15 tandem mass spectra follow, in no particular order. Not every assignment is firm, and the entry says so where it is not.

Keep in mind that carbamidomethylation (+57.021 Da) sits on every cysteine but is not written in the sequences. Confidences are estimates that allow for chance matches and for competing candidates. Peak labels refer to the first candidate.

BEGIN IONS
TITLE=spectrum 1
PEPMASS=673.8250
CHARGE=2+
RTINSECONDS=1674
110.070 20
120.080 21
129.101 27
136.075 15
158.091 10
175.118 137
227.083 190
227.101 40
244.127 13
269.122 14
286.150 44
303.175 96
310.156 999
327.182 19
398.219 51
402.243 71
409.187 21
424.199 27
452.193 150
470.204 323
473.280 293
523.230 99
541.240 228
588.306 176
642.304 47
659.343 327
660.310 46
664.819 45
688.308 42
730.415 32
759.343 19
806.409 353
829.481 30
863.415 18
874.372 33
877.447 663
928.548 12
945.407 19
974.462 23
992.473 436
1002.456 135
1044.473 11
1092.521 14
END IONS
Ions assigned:
mz,ion
175.118,y1
303.175,y2
402.243,y3
473.280,y4
588.306,y5
659.343,y6
806.409,y7
877.447,y8
992.473,y9
470.204,b2
541.240,b3
688.308,b4
759.343,b5
874.372,b6
945.407,b7
1044.473,b8
158.091,y1-NH3
286.150,y2-NH3
974.462,y9-H2O
452.193,b2-H2O
523.230,b3-H2O
327.182,a1
660.310,a4
664.819,prec-H2O^2+
120.080,imm. F
Likeliest peptide: K(+226.08)DAFADAVQR [90%]
Error: -7.0 ppm
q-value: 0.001
Organism: Homo sapiens
Measured neutral mass: 1345.635 Da
Stretches of unproven order: none

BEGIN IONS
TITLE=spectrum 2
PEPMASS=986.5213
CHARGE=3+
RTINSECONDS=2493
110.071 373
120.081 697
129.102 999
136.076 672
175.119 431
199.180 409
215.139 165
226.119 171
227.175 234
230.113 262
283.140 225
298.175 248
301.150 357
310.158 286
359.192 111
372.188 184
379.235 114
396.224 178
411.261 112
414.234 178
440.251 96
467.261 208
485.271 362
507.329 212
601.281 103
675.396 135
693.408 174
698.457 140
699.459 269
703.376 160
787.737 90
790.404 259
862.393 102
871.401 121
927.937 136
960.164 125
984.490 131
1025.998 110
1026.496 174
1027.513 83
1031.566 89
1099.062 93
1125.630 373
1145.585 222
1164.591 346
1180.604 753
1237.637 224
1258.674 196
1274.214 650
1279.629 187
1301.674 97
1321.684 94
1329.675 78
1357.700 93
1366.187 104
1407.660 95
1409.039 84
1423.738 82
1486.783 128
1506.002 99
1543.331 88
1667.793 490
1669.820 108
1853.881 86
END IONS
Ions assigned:
mz,ion
175.119,y1
1164.591,y9
1279.629,y10
1667.793,y13
1853.881,y14
1180.604,y19^2+
230.113,b3
301.150,b4
414.234,b5
485.271,b6
283.140,b4-H2O
396.224,b5-H2O
467.261,b6-H2O
379.235,internal ALPP
507.329,internal PPIAK
693.408,internal PPIAKW
110.071,imm. H
120.081,imm. F
136.076,imm. Y
Likeliest peptide: SAAAIALPPIAKWPYQN(+0.98)GFTFHTWLR [90%]
Error: +1.1 ppm
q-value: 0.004
Organism: Homo sapiens
Measured neutral mass: 2956.542 Da
Stretches of unproven order: S1-A3, P8-K12, P14-Q16, G18-L25

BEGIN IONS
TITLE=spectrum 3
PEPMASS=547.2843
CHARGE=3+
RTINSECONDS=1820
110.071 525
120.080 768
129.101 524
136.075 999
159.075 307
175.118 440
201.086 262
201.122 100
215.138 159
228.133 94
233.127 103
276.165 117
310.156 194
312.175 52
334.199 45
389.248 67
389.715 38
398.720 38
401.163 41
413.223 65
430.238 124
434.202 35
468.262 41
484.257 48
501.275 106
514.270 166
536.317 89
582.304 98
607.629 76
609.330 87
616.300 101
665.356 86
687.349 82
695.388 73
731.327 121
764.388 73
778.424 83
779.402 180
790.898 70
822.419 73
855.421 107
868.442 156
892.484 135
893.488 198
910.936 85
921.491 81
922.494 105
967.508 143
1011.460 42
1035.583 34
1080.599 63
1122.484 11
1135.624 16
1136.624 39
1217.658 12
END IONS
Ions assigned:
mz,ion
175.118,y1
430.238,y4
501.275,y5
616.300,y6
731.327,y7
468.262,b2
582.304,b3
695.388,b4
398.720,b5^2+
778.424,b5-H2O
779.402,b5-NH3
389.715,b5-H2O^2+
892.484,b6-NH3
Likeliest peptide: LK(+226.08)NITLDDASAPR [85%]; something unlisted [15%]
Error: -5.4 ppm
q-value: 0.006
Organism: Homo sapiens
Measured neutral mass: 1638.831 Da
Stretches of unproven order: L1-K2, S10-P12

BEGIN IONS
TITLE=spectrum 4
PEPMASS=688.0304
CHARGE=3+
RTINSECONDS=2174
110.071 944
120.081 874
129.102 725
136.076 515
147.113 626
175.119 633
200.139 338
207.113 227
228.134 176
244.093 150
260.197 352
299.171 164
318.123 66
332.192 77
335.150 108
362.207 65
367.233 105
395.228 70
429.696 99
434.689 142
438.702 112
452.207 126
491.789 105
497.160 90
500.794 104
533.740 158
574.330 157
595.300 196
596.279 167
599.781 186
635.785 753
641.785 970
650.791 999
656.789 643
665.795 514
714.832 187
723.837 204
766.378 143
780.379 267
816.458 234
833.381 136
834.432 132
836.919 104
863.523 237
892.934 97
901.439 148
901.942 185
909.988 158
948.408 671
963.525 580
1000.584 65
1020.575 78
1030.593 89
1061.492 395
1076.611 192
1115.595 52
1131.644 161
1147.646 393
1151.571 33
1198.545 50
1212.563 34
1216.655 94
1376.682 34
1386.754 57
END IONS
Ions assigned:
mz,ion
147.113,y1
260.197,y2
863.523,y7
1000.584,y8
500.794,y8^2+
833.381,b7
948.408,b8
1061.492,b9
1198.545,b10
599.781,b10^2+
723.837,b12^2+
780.379,b13^2+
836.919,b14^2+
901.439,b15^2+
129.102,y1-H2O
491.789,y8-H2O^2+
641.785,b11-NH3^2+
714.832,b12-H2O^2+
892.934,b15-NH3^2+
362.207,internal TFL
110.071,imm. H
120.081,imm. F
901.942,b15^2+ isotope
Likeliest peptide: MLRTESDDLHTFLLEIK at M+1 [99%]
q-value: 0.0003
Organism: Homo sapiens
Measured neutral mass: 2061.069 Da (M+1 peak)
Stretches of unproven order: M1-D7, T11-F12

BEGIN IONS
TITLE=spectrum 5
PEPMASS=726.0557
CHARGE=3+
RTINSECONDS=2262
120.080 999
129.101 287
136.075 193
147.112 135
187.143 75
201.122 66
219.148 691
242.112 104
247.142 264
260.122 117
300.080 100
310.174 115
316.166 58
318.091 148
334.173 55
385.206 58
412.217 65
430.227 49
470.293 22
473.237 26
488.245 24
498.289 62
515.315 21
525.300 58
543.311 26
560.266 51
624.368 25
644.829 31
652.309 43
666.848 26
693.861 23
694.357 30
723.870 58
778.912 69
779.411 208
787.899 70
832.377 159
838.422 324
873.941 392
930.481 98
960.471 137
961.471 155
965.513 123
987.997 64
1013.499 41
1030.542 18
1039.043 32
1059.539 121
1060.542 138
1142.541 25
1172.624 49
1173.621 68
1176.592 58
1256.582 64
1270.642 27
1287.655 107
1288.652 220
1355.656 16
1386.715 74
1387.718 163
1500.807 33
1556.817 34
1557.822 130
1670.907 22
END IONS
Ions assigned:
mz,ion
147.112,y1
310.174,y2
473.237,y3
560.266,y4
961.471,y8
1060.542,y9
1173.621,y10
1288.652,y11
644.829,y11^2+
1387.718,y12
694.357,y12^2+
1500.807,y13
1557.822,y14
779.411,y14^2+
1670.907,y15
965.513,y18^2+
1039.043,y19^2+
247.142,b2
334.173,b3
129.101,y1-H2O
1270.642,y11-H2O
1030.542,y19-NH3^2+
316.166,b3-H2O
488.245,b5-H2O
219.148,a2
242.112,internal SAT-H2O
260.122,internal SAT
385.206,internal GLVD
120.080,imm. F
136.075,imm. Y
Likeliest peptide: VFSATLGLVDIVKGTN(+0.98)SYYK [45%]; something unlisted [55%]
Measured neutral mass: 2175.145 Da

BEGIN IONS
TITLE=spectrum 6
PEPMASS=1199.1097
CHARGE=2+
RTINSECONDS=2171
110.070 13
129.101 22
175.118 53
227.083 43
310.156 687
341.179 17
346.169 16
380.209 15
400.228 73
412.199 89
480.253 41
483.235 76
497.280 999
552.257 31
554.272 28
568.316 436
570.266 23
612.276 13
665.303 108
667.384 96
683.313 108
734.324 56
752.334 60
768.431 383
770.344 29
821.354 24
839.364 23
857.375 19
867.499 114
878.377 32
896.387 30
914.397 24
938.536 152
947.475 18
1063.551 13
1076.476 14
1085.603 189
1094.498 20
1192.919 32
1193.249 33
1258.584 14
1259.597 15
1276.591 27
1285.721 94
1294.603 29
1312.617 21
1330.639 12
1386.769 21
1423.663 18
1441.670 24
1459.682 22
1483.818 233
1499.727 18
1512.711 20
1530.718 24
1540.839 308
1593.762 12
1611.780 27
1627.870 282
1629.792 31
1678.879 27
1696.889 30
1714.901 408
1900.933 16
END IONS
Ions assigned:
mz,ion
175.118,y1
400.228,y4
497.280,y5
568.316,y6
667.384,y7
768.431,y8
867.499,y9
938.536,y10
1085.603,y11
1285.721,y13
1386.769,y14
1483.818,y15
1540.839,y16
1627.870,y17
1714.901,y18
1063.551,y20^2+
683.313,b5
770.344,b6
857.375,b7
914.397,b8
1312.617,b12
1459.682,b13
1530.718,b14
1629.792,b15
1900.933,b18
480.253,y5-NH3
1696.889,y18-H2O
665.303,b5-H2O
752.334,b6-H2O
839.364,b7-H2O
896.387,b8-H2O
1294.603,b12-H2O
1441.670,b13-H2O
1512.711,b14-H2O
1611.780,b15-H2O
412.199,internal GK(+226.08)
483.235,internal AGK(+226.08)
554.272,internal AAGK(+226.08)
570.266,internal AGK(+226.08)S
Likeliest peptide: EAAGK(+226.08)SSGPTSLFAVTVAPPGAR [60%]; something unlisted [40%]
Measured neutral mass: 2396.205 Da

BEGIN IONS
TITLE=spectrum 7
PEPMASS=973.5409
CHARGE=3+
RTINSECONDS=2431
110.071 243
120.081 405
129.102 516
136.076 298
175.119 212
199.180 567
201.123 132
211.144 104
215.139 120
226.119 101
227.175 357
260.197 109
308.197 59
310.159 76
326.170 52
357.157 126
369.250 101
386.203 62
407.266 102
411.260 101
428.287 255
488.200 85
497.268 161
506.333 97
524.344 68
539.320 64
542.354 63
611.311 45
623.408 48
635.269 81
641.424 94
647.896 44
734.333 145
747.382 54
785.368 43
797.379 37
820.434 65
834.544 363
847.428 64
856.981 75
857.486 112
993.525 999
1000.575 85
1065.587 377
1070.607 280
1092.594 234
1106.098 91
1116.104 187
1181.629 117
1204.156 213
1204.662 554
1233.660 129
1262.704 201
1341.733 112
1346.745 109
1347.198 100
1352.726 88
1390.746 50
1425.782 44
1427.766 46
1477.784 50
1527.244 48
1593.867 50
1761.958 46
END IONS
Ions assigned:
mz,ion
260.197,y2
506.333,y4
993.525,y8
497.268,y8^2+
1092.594,y9
1262.704,y11
1390.746,y12
1477.784,y13
227.175,b2
542.354,b5
641.424,b6
856.981,b17^2+
129.102,y1-H2O
411.260,b4-H2O
524.344,b5-H2O
623.408,b6-H2O
647.896,b13-H2O^2+
199.180,a2
357.157,internal VPC
386.203,internal QLGS
488.200,internal PCVM
635.269,internal PCVMF
734.333,internal PCVMFV
120.081,imm. F
857.486,b17^2+ isotope
Likeliest peptide: LITTLVKGQLGSTQSQGLVPCVMFVLK at M+1 [85%]; something unlisted [15%]
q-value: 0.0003
Organism: Homo sapiens
Measured neutral mass: 2917.601 Da (M+1 peak)
Stretches of unproven order: T3-L5, K7-Q14, P20-M23, F24-V25, L26-K27

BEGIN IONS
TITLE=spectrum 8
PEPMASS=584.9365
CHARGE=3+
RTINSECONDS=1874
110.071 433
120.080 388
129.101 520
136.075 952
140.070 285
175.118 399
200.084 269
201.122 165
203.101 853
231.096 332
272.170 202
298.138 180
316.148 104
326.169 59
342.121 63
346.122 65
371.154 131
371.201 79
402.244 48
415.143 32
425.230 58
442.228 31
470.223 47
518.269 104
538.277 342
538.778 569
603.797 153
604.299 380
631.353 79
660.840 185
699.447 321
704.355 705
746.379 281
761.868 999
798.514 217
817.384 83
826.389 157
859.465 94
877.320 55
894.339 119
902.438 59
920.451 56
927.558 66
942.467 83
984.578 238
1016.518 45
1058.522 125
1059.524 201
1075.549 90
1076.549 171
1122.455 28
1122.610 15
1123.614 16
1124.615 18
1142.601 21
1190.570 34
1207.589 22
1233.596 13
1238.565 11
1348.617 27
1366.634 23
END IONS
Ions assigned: no ion series assigned
Likeliest peptide: unidentified
Measured neutral mass: 1751.788 Da

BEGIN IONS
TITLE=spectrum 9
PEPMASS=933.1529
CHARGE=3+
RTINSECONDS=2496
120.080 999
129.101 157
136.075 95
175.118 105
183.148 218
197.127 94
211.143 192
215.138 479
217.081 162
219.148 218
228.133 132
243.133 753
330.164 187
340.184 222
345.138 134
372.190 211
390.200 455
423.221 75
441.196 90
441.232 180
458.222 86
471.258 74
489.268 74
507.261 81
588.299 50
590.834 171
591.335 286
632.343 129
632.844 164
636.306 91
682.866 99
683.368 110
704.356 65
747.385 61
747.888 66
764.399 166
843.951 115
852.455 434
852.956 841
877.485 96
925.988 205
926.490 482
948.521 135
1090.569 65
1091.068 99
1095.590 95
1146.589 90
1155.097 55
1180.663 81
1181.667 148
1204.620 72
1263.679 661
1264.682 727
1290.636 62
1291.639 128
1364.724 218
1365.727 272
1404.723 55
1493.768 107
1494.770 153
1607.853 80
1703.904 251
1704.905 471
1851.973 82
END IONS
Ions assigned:
mz,ion
175.118,y1
507.261,y4
636.306,y5
764.399,y6
877.485,y7
948.521,y8
1095.590,y9
1263.679,y11
632.343,y11^2+
1364.724,y12
682.866,y12^2+
1493.768,y13
747.385,y13^2+
1703.904,y15
852.455,y15^2+
925.988,y16^2+
1090.569,y19^2+
243.133,b2
390.200,b3
489.268,b4
704.356,b6
372.190,b3-H2O
471.258,b4-H2O
215.138,a2
183.148,internal PL-CO
211.143,internal PL
217.081,internal SE
228.133,internal VQ
330.164,internal SEI
340.184,internal PLE
345.138,internal QSE
441.232,internal PLET
458.222,internal QSEI
120.080,imm. F
632.844,y11^2+ isotope
683.368,y12^2+ isotope
747.888,y13^2+ isotope
852.956,y15^2+ isotope
926.490,y16^2+ isotope
1091.068,y19^2+ isotope
1264.682,y11 isotope
1365.727,y12 isotope
1494.770,y13 isotope
1704.905,y15 isotope
Likeliest peptide: ELFVQSEIFPLETPAFAIKEQGFR at M+1 [50%]; ELFVQ(+0.98)SEIFPLETPAFAIKEQGFR [35%]; something unlisted [15%]
Either deamidation, or the instrument picked a heavier isotope.
Organism: Homo sapiens
Measured neutral mass: 2796.437 Da (M+1 peak)

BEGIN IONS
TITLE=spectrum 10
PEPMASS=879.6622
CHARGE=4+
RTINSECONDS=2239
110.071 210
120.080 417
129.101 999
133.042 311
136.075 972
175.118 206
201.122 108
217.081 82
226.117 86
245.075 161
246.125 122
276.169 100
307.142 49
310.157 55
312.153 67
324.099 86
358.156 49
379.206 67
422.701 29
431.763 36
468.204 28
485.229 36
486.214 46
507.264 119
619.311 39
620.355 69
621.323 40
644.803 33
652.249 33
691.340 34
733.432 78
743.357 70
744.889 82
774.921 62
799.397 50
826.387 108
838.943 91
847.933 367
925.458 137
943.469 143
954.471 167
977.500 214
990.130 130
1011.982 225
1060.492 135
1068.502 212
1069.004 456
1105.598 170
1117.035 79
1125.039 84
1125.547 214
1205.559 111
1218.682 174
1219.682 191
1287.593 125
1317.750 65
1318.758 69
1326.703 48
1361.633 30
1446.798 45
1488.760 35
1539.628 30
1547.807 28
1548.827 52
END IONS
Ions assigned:
mz,ion
175.118,y1
379.206,y3
507.264,y4
620.355,y5
733.432,y6
977.500,y8
1105.598,y9
1218.682,y10
1317.750,y11
1446.798,y12
838.943,y14^2+
1069.004,y18^2+
1125.547,y19^2+
1205.559,y20^2+
245.075,b2
358.156,b3
486.214,b4
743.357,b6
422.701,b7^2+
943.469,b8
1060.492,y18-NH3^2+
1117.035,y19-NH3^2+
468.204,b4-H2O
826.387,b7-H2O
925.458,b8-H2O
1361.633,b11-H2O
217.081,a2
201.122,internal TV
324.099,internal YC
120.080,imm. F
133.042,imm. C(cam)
136.075,imm. Y
1219.682,y10 isotope
1318.758,y11 isotope
Likeliest peptide: EDIQKETVYCLN(+0.98)DDDETEVLKEDIIQGFR [20%]; EDIQKETVYCLNDDDETEVLKEDIIQGFR at M+1 [10%]; something unlisted [70%]
Either deamidation, or the instrument picked a heavier isotope.
Measured neutral mass: 3514.620 Da

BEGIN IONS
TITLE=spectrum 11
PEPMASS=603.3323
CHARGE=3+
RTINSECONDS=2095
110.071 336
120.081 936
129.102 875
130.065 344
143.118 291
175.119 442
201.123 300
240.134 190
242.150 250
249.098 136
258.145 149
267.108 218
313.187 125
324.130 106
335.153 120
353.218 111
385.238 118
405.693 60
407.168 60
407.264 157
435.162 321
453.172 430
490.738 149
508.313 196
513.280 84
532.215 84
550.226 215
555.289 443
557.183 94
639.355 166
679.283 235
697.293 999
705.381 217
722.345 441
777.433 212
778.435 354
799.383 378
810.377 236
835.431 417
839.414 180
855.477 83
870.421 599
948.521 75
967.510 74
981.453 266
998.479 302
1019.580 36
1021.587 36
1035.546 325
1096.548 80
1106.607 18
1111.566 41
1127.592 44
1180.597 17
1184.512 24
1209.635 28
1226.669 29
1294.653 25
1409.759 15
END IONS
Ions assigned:
mz,ion
175.119,y1
555.289,y5
839.414,y7
967.510,y8
1096.548,y9
1209.635,y10
1409.759,y12
705.381,y12^2+
129.102,a2
110.071,imm. H
120.081,imm. F
Likeliest peptide: GVLQSLIEKHFPAPDR at M+1 [85%]; something unlisted [15%]
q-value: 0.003
Organism: Homo sapiens
Measured neutral mass: 1806.975 Da (M+1 peak)
Stretches of unproven order: G1-Q4, S5-L6, H10-F11, P12-D15

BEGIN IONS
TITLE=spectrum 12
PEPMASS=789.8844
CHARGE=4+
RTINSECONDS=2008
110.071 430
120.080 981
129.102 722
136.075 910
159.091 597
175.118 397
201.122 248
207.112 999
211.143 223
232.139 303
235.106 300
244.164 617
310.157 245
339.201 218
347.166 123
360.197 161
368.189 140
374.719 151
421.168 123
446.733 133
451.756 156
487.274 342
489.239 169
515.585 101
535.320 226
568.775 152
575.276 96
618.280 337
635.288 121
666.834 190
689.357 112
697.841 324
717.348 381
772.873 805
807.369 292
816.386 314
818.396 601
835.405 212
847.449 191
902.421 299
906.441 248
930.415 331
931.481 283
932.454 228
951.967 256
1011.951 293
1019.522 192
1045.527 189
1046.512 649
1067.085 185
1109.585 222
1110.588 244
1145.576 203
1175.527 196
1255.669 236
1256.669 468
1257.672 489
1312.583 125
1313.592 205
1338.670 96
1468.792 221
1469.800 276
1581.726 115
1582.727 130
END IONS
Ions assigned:
mz,ion
175.118,y1
232.139,y2
347.166,y3
159.091,y4^3+
635.288,y5
835.405,y7
906.441,y8
1019.522,y9
666.834,y12^2+
772.873,y14^2+
515.585,y14^3+
816.386,y15^2+
807.369,b7
1338.670,b12
568.775,b10-H2O^2+
110.071,imm. H
120.080,imm. F
Likeliest peptide: LQGHQDQIFSLAWSPDGQQLATVCKDGR at M+1 [90%]
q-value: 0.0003
Organism: Homo sapiens
Measured neutral mass: 3155.508 Da (M+1 peak)
Stretches of unproven order: L1-Q7, I8-A12, P15-D16, G17-Q19, T22-V23

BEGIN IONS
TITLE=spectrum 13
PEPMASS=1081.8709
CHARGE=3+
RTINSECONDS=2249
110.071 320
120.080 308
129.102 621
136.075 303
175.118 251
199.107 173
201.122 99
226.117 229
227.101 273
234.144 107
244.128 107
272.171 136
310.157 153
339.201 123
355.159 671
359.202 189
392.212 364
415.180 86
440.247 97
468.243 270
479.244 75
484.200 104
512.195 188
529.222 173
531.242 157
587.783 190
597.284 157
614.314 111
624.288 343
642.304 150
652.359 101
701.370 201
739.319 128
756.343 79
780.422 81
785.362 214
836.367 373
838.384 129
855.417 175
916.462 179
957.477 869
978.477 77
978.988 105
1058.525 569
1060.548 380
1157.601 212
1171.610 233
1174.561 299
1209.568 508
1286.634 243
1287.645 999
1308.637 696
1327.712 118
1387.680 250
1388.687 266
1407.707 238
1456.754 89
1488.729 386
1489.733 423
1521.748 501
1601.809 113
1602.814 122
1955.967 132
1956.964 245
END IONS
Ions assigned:
mz,ion
175.118,y1
272.171,y2
359.202,y3
957.477,y8
479.244,y8^2+
1058.525,y9
1171.610,y10
1286.634,y11
1387.680,y12
1488.729,y13
1601.809,y14
1955.967,y17
978.477,y17^2+
624.288,b5
836.367,b7
531.242,b9^2+
1174.561,b10
587.783,b10^2+
1287.645,b11
1956.964,b17
978.988,b17^2+
199.107,internal TP
226.117,internal PQ
227.101,internal PE
339.201,internal PQL
355.159,internal PEQ
468.243,internal IPEQ
110.071,imm. H
1388.687,y12 isotope
1489.733,y13 isotope
1602.814,y14 isotope
Likeliest peptide: MQHLNPDPQLIPEQITTDITPECLVSPR at M+1 [90%]
Organism: Homo sapiens
Measured neutral mass: 3242.591 Da (M+1 peak)
Stretches of unproven order: M1-N5, P6-D7, P8-Q9, P12-Q14, P21-V25

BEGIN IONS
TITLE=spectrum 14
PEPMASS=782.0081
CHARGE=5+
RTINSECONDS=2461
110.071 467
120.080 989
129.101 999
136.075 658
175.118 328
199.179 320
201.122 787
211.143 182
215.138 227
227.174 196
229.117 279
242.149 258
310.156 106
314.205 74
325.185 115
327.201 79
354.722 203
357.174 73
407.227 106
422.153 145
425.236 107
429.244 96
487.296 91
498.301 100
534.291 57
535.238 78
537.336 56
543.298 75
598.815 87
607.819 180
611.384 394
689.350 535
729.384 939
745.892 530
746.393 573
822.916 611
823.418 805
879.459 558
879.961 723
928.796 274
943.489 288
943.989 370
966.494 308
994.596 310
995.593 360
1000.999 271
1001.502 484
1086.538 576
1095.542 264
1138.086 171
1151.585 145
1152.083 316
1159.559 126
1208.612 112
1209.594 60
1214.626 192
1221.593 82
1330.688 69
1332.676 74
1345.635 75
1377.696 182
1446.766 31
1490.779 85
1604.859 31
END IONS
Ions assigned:
mz,ion
175.118,y1
729.384,y6
429.244,y7^2+
543.298,y9^2+
1214.626,y10
607.819,y10^2+
1377.696,y11
689.350,y11^2+
1490.779,y12
745.892,y12^2+
498.301,b4
611.384,b5
354.722,b6^2+
822.916,b14^2+
879.459,b15^2+
943.489,b16^2+
1000.999,b17^2+
1151.585,b20^2+
534.291,y9-H2O^2+
598.815,y10-H2O^2+
199.179,internal LL-CO
201.122,internal SL
211.143,internal LP
215.138,internal LT
227.174,internal LL
229.117,internal DL
242.149,internal IQ
314.205,internal SLI
325.185,internal PNL
357.174,internal IQD
422.153,internal YEE
535.238,internal LYEE
120.080,imm. F
136.075,imm. Y
746.393,y12^2+ isotope
823.418,b14^2+ isotope
879.961,b15^2+ isotope
943.989,b16^2+ isotope
1001.502,b17^2+ isotope
1152.083,b20^2+ isotope
Likeliest peptide: IRDLLPVMCDRAGFIQDTSLILYEEVKPNLTER at M+1 [50%]; IRDLLPVMCDRAGFIQ(+0.98)DTSLILYEEVKPNLTER [35%]; something unlisted [15%]
Organism: Homo sapiens
Measured neutral mass: 3905.004 Da (M+1 peak)

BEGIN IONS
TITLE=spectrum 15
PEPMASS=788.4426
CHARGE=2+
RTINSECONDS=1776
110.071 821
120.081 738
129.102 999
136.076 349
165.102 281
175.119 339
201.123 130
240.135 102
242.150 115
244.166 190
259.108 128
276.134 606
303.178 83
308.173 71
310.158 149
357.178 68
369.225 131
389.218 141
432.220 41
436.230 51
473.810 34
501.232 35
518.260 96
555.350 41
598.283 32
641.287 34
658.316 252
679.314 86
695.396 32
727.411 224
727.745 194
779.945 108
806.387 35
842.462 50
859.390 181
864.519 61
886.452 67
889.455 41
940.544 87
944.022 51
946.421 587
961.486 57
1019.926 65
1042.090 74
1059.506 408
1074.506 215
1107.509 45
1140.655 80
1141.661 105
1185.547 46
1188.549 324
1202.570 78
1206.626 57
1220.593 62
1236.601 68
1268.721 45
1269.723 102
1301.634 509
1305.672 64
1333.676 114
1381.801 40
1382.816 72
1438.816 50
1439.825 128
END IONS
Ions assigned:
mz,ion
175.119,y1
940.544,y7
1140.655,y9
1268.721,y10
1381.801,y11
1438.816,y12
308.173,b3
436.230,b4
110.071,imm. H
1141.661,y9 isotope
Likeliest peptide: HGLQSLGK(+226.08)VAIAR [65%]; something unlisted [35%]
Measured neutral mass: 1574.871 Da

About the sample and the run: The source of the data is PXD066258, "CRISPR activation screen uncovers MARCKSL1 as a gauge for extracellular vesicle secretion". The sample was sourced from Homo sapiens. The protease here was trypsin. Frag. method: HCD.